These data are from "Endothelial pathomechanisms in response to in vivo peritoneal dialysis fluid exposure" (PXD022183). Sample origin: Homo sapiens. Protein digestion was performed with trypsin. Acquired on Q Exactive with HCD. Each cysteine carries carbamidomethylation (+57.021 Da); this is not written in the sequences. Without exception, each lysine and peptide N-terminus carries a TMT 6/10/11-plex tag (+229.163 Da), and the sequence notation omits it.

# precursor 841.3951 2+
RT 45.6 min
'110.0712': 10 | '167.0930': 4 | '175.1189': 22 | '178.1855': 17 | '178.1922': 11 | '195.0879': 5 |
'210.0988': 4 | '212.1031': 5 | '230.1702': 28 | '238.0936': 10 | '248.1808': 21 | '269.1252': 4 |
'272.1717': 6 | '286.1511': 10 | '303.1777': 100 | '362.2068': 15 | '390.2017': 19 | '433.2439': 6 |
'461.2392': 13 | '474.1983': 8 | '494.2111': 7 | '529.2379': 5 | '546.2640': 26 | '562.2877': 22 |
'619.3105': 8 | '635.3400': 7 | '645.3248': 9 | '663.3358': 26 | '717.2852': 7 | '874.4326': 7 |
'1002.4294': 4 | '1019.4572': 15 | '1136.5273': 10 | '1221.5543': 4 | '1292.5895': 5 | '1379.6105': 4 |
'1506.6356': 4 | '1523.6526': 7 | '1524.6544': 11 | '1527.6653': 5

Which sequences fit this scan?
CATTPNFDQDQR
Reliability: almost certain
Alternatives: none

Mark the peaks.
175.1189 y1 | 212.1031 internal PN | 230.1702 whole tag | 286.1511 y2-NH3 | 303.1777 y2 | 362.2068 a1 | 390.2017 b1 | 433.2439 a2 | 461.2392 b2 | 474.1983 internal PNFD | 529.2379 y4-NH3 | 546.2640 y4 | 562.2877 b3 | 635.3400 a4 | 645.3248 b4-H2O | 663.3358 b4 | 717.2852 internal PNFDQD | 874.4326 b6 | 1002.4294 y8-NH3 | 1019.4572 y8 | 1136.5273 b8 | 1221.5543 y10 | 1292.5895 y11 | 1379.6105 b10

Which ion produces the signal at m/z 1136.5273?
m/z 1136.5273, ion b8, the first 8 residues (CATTPNFD), charge 1+.

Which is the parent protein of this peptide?
Coagulation factor XII (F12, P00748), residues 73 to 84.

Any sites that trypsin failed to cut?
No missed cleavages.